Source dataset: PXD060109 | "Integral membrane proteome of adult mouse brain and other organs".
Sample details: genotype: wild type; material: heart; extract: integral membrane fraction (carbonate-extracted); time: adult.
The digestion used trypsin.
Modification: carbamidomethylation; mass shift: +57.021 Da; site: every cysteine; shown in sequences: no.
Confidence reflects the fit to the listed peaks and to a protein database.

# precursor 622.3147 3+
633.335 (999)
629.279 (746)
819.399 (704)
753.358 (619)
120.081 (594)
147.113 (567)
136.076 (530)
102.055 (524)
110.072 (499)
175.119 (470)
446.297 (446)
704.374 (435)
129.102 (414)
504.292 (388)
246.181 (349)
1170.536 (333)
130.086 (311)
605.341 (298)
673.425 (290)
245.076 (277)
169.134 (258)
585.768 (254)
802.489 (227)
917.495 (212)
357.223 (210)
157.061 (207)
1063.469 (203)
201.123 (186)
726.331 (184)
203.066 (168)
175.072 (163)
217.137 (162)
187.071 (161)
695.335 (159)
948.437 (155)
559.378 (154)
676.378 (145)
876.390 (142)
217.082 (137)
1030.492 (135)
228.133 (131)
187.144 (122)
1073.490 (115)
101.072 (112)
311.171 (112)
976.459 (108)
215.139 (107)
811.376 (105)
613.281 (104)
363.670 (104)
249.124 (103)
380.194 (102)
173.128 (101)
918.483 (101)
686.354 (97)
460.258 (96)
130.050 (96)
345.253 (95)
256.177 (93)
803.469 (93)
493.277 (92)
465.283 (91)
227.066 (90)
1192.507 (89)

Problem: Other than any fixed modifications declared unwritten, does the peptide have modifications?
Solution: Yes. Mods: deamidation on N9.

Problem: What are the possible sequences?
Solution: RVTFEADEN[Deamidated]ENITVVK (prob. 99%)

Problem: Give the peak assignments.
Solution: 633.335 [b5] | 819.399 [b7] | 120.081 [b2-NH3^2] | 147.113 [y1] | 102.055 [immonium E] | 446.297 [y4] | 704.374 [b6] | 129.102 [y1-H2O] | 504.292 [b4] | 246.181 [y2] | 130.086 [y1-NH3] | 605.341 [a5] | 673.425 [y6] | 245.076 [int. DE] | 917.495 [y8] | 357.223 [b3] | 1063.469 [b9] | 201.123 [int. VT] | 187.071 [int. AD] | 948.437 [b8] | 559.378 [y5] | 676.378 [a6] | 217.082 [int. DE-CO] | 228.133 [int. NI] | 215.139 [y4-NH3^2] | 249.124 [int. TF] | 173.128 [y3^2] | 345.253 [y3] | 256.177 [b2] | 227.066 [int. DE-H2O] | 1192.507 [b10]

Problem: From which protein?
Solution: MICOS complex subunit Mic19 (Chchd3, Q9CRB9), residues 9 to 24.

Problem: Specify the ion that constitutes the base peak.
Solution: The ion b5 accounts for m/z 633.335: the first 5 residues (RVTFE), charge 1+.